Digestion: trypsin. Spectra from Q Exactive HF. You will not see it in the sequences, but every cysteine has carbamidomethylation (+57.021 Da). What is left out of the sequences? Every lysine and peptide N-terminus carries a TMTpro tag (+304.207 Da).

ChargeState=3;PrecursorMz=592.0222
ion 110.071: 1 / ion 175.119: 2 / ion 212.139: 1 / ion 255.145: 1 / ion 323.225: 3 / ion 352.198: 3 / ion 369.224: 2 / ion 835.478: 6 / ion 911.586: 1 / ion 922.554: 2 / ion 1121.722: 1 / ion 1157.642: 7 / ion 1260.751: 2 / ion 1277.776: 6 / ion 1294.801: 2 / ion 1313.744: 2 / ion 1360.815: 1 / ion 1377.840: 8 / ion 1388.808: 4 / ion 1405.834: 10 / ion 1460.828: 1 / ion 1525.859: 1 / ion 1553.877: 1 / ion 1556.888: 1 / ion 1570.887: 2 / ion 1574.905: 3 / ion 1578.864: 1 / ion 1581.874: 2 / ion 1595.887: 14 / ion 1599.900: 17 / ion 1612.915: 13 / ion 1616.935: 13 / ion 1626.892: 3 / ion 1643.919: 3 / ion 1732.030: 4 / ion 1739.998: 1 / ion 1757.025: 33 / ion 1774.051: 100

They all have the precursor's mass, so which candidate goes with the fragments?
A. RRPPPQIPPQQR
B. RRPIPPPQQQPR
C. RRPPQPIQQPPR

Which one? C, RRPPQPIQQPPR. Matched b and y ion counts: 3 for A, 3 for B and 7 for C.

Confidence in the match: very strong, 99%
Marked peaks: y1 = 175.119, y3 = 369.224, y7 = 835.478, y10 = 1157.642, y11 = 1313.744, b8 = 1277.776, b9 = 1405.834, y2-NH3 = 255.145, y3-NH3 = 352.198, b5-NH3 = 922.554, b8-NH3 = 1260.751, b9-NH3 = 1388.808, a9 = 1377.840, p = 1774.051